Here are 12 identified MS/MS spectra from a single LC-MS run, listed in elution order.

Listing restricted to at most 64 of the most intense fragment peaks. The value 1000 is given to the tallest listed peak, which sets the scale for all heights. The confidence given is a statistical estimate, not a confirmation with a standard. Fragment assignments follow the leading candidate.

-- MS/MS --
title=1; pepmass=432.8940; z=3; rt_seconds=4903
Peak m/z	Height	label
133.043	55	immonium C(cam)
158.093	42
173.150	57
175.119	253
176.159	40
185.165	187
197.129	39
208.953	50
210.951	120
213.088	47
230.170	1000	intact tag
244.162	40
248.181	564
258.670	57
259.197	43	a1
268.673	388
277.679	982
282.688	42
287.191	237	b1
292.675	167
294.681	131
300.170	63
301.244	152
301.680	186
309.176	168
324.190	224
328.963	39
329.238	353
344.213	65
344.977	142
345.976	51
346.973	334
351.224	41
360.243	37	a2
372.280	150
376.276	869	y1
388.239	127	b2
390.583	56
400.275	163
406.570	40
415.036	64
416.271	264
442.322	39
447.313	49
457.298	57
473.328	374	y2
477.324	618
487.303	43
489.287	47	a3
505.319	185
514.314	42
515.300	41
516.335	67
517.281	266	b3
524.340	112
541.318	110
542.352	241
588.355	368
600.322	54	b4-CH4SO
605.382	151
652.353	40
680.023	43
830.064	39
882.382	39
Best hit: (+229.16)-GTEM(+15.99)C(+57.02)PK(+229.16)
Match confidence: 95%
Next best: none found
Monoisotopic mass: 1295.6619 Da
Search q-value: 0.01
Protein: Pre-mRNA-processing factor 6 (PRPF6, O94906)

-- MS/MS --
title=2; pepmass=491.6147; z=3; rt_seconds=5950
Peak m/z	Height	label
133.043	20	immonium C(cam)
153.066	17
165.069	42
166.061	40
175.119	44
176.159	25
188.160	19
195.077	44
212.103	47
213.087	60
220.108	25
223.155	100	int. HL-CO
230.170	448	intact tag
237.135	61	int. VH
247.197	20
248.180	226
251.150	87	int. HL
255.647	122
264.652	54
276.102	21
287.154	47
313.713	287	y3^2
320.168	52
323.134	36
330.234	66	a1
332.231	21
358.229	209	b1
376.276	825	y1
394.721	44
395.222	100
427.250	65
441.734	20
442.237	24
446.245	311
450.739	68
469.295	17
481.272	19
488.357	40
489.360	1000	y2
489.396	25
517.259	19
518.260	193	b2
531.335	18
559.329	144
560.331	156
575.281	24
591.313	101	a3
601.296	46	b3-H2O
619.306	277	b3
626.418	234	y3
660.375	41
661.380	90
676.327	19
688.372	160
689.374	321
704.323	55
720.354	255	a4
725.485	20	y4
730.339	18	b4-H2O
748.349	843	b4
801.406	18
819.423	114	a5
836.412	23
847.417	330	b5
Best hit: (+229.16)-QC(+57.02)TEVHLK(+229.16)
Match confidence: 99%
Next best: none found
Monoisotopic mass: 1471.8223 Da
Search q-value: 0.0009
Protein: Protein argonaute-2 (AGO2, Q9UKV8)

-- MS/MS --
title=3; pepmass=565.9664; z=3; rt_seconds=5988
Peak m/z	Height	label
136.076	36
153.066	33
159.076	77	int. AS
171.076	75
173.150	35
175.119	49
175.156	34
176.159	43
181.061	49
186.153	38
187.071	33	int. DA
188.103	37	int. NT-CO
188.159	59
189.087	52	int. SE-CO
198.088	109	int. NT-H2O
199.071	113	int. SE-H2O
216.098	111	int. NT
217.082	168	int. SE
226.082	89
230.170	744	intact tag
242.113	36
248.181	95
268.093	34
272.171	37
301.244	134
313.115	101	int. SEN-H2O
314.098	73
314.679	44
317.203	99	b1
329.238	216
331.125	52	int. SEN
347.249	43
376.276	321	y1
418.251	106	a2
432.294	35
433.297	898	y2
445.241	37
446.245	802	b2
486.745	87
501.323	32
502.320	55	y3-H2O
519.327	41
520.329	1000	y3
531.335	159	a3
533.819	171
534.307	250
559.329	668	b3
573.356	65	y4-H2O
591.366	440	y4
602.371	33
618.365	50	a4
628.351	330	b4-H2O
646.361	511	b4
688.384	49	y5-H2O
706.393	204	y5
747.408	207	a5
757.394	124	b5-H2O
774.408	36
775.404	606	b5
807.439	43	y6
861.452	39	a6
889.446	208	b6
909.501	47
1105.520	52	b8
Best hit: (+229.16)-SEISENTDASGK(+229.16)
Match confidence: 99%
Next best: none found
Monoisotopic mass: 1694.8729 Da
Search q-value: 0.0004
Protein: LIM domain and actin-binding protein 1 (LIMA1, Q9UHB6)

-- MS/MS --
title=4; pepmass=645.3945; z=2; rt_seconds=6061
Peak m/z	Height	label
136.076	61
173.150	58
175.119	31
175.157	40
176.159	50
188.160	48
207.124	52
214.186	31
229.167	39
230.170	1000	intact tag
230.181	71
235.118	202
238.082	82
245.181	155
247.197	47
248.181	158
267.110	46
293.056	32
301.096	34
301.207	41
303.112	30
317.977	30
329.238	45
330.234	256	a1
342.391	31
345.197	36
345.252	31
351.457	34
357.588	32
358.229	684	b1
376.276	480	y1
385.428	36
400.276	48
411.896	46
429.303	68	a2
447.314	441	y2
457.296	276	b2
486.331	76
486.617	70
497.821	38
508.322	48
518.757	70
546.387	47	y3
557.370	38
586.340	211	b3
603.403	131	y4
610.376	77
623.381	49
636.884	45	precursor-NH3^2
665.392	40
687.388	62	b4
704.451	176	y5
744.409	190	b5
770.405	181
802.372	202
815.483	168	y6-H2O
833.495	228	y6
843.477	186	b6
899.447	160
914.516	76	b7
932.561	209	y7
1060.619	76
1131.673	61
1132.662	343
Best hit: (+229.16)-QVETGVAK(+229.16)
Match confidence: 99%
Next best: none found
Monoisotopic mass: 1288.7756 Da
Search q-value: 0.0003
Protein: Bone morphogenetic protein receptor type-2 (BMPR2, Q13873)

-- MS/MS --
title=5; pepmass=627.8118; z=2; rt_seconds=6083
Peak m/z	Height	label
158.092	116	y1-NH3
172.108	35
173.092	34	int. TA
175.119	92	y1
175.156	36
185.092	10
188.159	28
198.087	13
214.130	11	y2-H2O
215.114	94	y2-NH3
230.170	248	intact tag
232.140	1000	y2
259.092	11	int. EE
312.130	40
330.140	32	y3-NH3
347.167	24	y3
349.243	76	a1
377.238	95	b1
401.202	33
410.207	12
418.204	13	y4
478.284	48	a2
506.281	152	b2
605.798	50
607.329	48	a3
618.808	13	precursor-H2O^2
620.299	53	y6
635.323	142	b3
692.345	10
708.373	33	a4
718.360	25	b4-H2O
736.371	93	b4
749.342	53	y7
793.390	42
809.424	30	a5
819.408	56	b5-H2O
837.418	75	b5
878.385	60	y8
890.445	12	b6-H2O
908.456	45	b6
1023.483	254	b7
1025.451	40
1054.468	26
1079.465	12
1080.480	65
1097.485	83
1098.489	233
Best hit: (+229.16)-FEETTADGR
Match confidence: 99%
Next best: none found
Monoisotopic mass: 1253.6091 Da
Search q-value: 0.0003
Protein: Fatty acid-binding protein 5 (FABP5, Q01469)

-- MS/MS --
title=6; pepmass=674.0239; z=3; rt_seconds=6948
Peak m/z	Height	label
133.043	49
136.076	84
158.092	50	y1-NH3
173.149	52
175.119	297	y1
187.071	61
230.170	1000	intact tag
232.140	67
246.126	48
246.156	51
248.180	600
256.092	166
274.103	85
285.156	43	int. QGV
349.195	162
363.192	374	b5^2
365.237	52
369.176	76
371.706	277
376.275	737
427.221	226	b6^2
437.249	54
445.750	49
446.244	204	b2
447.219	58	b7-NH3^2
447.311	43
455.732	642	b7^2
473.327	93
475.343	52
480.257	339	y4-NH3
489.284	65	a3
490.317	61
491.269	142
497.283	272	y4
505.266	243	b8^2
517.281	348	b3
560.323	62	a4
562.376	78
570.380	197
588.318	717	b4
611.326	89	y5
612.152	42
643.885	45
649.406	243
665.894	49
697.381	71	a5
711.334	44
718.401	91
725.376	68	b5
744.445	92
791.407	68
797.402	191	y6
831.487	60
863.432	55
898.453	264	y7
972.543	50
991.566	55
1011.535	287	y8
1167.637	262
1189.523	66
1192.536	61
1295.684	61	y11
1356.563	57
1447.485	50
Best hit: (+229.16)-SEAAHQGVITWNPPQR
Match confidence: 99%
Next best: none found
Monoisotopic mass: 2019.0489 Da
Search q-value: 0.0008
Protein: Receptor-type tyrosine-protein phosphatase C (PTPRC, P08575)

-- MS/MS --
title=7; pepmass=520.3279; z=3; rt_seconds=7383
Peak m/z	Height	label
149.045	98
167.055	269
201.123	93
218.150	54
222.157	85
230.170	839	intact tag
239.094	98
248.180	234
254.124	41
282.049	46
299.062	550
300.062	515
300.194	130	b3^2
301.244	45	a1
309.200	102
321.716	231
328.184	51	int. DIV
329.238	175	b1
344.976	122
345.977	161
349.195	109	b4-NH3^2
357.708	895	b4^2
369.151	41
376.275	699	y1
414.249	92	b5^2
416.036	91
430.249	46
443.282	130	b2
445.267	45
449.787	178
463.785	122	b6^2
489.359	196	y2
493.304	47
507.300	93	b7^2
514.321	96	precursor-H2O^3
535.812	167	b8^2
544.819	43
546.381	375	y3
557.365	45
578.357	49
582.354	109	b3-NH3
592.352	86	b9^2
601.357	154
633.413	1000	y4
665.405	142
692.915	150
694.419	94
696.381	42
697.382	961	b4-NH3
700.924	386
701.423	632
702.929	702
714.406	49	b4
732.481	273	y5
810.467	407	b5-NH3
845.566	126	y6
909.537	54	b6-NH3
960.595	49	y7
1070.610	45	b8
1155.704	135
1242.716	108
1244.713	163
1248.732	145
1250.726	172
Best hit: (+229.16)-VNRDIVSGLK(+229.16)
Match confidence: 99%
Next best: none found
Monoisotopic mass: 1557.9608 Da
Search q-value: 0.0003
Protein: Rho GDP-dissociation inhibitor 2 (ARHGDIB, P52566)

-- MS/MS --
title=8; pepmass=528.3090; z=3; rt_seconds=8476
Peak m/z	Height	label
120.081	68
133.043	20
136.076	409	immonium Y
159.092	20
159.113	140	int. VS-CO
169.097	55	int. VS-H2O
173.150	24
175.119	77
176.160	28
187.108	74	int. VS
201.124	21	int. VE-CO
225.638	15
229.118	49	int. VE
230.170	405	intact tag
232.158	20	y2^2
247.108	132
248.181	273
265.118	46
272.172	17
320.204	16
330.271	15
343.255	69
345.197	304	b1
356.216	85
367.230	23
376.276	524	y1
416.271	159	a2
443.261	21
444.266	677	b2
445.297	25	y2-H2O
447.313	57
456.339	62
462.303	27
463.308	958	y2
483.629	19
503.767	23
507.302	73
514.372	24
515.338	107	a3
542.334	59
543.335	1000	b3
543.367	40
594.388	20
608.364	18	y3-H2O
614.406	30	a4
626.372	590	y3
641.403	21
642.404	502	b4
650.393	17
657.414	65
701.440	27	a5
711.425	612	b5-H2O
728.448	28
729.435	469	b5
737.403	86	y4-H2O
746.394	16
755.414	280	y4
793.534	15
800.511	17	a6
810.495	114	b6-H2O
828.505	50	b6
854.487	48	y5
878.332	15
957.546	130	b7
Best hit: (+229.16)-DVVVSVEYSK(+229.16)
Match confidence: 99%
Next best: none found
Monoisotopic mass: 1581.9020 Da
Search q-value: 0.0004
Protein: Solute carrier family 12 member 2 (SLC12A2, P55011)

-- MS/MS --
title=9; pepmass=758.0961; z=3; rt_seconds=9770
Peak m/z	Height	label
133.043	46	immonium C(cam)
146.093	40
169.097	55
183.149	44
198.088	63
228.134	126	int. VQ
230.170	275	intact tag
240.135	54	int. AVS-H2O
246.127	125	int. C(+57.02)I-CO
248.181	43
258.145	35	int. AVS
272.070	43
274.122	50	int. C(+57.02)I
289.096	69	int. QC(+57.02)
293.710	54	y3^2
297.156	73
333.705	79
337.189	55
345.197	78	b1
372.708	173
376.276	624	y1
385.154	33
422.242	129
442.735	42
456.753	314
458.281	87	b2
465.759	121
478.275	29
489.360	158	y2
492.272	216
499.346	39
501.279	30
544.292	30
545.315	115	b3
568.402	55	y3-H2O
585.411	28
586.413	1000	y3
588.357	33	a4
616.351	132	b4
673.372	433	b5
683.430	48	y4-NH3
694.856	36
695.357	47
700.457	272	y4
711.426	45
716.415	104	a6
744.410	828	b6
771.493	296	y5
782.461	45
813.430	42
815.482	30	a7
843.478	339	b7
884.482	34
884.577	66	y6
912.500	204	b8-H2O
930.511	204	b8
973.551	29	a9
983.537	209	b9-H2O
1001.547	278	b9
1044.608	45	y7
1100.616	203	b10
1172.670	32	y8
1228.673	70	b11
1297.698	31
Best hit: (+229.16)-DLSAGAVSAVQC(+57.02)IANPIK(+229.16)
Match confidence: 99%
Next best: none found
Monoisotopic mass: 2271.2662 Da
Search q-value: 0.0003
Protein: Isoaspartyl peptidase/L-asparaginase (ASRGL1, Q7L266)

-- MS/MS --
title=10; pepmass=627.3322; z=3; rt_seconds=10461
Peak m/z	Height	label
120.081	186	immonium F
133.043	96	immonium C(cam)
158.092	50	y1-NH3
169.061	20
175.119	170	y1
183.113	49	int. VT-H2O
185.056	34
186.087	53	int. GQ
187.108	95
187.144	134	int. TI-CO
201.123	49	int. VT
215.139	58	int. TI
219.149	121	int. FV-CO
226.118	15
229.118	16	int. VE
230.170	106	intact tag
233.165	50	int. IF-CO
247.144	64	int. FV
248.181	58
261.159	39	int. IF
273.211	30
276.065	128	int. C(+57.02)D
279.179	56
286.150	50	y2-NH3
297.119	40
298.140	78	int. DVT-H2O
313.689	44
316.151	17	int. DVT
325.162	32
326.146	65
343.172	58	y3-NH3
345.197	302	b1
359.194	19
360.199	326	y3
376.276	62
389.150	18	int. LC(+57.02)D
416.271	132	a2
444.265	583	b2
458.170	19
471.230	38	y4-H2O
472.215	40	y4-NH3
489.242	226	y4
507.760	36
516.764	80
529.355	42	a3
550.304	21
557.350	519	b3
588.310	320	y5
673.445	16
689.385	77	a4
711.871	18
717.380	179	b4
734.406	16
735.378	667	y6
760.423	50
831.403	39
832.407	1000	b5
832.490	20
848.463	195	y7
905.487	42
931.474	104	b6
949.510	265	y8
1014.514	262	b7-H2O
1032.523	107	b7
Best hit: (+229.16)-DVLC(+57.02)DVTIFVEGQR
Match confidence: 99%
Next best: none found
Monoisotopic mass: 1878.9712 Da
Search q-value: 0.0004
Protein: Transcription regulator protein BACH1 (BACH1, O14867)

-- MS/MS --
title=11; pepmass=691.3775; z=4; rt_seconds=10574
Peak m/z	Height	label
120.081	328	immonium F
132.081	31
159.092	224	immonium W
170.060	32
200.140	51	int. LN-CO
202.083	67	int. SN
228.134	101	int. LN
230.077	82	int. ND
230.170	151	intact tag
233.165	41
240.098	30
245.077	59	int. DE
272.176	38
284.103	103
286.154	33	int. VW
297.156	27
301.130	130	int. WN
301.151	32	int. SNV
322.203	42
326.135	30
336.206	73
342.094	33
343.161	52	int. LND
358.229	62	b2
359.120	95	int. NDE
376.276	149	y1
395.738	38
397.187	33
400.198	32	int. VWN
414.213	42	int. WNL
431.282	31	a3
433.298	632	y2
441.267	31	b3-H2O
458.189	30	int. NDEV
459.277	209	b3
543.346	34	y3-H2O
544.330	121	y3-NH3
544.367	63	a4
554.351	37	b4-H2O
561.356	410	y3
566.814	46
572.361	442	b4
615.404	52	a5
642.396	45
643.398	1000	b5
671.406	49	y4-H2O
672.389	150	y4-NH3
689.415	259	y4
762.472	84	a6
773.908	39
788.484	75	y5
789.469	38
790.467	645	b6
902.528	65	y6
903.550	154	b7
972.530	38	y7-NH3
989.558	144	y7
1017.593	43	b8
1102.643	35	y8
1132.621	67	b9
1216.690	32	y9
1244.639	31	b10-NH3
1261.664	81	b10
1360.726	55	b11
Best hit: (+229.16)-GATLAFLNDEVWNLSNVQQGK(+229.16)
Match confidence: 99%
Next best: none found
Monoisotopic mass: 2761.4805 Da
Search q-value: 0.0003
Protein: Quinone oxidoreductase-like protein 1 (CRYZL1, O95825)

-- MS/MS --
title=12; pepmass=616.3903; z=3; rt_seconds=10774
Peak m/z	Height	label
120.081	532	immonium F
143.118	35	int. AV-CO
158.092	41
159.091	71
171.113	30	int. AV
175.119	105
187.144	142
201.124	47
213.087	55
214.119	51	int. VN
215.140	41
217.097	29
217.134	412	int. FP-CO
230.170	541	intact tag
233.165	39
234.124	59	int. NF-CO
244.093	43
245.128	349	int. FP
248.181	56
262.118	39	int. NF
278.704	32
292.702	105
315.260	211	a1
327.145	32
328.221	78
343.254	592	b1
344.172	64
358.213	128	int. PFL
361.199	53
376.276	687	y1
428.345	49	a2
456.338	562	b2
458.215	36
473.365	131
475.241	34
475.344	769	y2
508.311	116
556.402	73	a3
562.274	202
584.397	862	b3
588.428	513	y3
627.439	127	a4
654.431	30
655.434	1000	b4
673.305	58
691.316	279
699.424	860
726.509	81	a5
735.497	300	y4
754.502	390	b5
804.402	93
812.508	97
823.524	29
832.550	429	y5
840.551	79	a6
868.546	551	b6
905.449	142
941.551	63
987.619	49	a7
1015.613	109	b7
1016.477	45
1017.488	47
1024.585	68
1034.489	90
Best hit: (+229.16)-ILQAVNFPFLVK(+229.16)
Match confidence: 99%
Next best: none found
Monoisotopic mass: 1846.1486 Da
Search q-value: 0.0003
Protein: cAMP-dependent protein kinase catalytic subunit alpha (PRKACA, P17612)

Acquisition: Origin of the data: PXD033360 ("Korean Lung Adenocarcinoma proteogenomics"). The specimen is from Homo sapiens. The sample: material: lung tissue; clinical group: never-smoker lung adenocarcinoma without EGFR or ALK alteration; extract: tryptic peptides, high-pH reversed-phase fraction, global proteome; fraction: 14. The proteins underwent trypsin digestion. Mass spectrometer: Q Exactive. Fragmentation method: HCD.